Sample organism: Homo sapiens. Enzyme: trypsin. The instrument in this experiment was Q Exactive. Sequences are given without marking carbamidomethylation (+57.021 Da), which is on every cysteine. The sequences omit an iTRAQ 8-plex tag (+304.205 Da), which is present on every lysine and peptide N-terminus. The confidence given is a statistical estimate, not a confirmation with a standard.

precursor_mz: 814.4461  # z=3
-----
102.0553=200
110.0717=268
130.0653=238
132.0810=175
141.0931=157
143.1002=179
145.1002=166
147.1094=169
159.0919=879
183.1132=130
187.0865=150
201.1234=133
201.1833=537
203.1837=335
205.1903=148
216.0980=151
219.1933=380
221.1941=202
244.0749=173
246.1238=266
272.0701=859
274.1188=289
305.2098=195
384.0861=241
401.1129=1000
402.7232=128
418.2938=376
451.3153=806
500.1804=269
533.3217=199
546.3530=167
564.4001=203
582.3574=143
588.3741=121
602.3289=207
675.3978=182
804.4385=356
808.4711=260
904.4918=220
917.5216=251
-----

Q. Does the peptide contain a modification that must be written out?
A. No, none to report.

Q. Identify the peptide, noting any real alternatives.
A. LQEELSQAESTIDELK
Match confidence: 99%
Lower-ranked matches: none

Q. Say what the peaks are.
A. 451.3153: y1 +K, 564.4001: y2 +L, 808.4711: y4 +DE, 418.2938: b1 +L, 546.3530: b2 +Q, 675.3978: b3 +E, 804.4385: b4 +E, 917.5216: b5 +L, 102.0553: imm(E), 305.2098: intact tag

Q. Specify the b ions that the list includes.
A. b1, b2, b3, b4 and b5.

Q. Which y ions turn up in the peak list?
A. y1, y2 and y4.

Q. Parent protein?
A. Dynactin subunit 1 (DCTN1, Q14203), residues 412 to 427.